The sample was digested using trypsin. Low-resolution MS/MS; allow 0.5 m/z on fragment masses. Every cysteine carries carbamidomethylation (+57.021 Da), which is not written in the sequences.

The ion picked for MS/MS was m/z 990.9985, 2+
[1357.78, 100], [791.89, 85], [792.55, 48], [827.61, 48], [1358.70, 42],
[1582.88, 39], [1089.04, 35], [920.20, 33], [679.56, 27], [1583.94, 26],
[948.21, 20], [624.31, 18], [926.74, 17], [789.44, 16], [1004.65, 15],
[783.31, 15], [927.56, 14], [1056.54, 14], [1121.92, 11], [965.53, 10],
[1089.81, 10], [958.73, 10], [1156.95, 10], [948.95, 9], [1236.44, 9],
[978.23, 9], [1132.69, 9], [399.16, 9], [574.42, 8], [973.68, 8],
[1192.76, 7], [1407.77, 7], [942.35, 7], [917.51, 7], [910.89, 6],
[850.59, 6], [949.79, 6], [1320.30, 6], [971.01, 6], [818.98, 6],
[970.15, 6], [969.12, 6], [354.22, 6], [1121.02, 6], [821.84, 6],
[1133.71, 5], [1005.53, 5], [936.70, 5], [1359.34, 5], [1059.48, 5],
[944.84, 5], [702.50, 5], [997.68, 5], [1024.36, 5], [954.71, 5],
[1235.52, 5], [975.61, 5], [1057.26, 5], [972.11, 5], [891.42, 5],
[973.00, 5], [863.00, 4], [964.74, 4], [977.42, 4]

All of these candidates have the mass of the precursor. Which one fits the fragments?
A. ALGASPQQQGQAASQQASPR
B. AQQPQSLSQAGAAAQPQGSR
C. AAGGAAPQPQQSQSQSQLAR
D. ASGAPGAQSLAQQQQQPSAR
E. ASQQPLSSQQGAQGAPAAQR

Answer C: AAGGAAPQPQQSQSQSQLAR. Compare the matched b and y ions: 0 for A, 3 for B, 19 for C, 1 for D and 2 for E.

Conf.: confident, 99%
Fragment assignments: b6 399.16 | y5 574.42 | b8 624.31 | y12^2 679.56 | y6 702.50 | y7 789.44 | y14^2 791.89 | y15^2 827.61 | y16^2 863.00 | y17^2 891.42 | y8 917.51 | y18^2 920.20 | b11 977.42 | y9 1004.65 | y9 isotope 1005.53 | y10 1132.69 | y10 isotope 1133.71 | b13 1192.76 | y12 1357.78 | y12 isotope 1358.70 | b15 1407.77 | y14 1582.88 | y14 isotope 1583.94